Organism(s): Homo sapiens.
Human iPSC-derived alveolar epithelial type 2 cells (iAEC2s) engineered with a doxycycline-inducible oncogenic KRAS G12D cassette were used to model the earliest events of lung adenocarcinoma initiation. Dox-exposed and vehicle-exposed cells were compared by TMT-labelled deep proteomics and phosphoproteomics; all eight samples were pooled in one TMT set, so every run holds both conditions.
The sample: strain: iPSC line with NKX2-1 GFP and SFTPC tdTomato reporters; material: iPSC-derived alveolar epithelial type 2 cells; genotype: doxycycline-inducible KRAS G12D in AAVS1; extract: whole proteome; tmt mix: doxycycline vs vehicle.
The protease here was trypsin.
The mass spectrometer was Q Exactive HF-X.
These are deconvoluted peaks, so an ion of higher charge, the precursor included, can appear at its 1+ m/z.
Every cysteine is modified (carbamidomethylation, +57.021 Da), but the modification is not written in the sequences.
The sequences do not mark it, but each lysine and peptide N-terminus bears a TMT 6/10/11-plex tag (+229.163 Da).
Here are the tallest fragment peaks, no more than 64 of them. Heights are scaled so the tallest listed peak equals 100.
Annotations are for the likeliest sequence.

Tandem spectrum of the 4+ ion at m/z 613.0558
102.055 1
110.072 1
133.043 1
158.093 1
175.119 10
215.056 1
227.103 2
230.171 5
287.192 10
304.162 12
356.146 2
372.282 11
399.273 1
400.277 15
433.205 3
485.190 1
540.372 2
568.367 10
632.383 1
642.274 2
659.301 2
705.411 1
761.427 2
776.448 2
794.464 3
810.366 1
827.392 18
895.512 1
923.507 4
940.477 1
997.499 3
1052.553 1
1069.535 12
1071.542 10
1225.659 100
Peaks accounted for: {"y4": 705.411, "y5": 776.448, "b4": 632.383, "b5": 761.427, "y6-H2O": 895.512, "immonium E": 102.055, "immonium H": 110.072, "immonium C(cam)": 133.043, "tag ion": 230.171}
Putative IDs:
  LSTTECVDAGGESHANNTK (prob. 60%)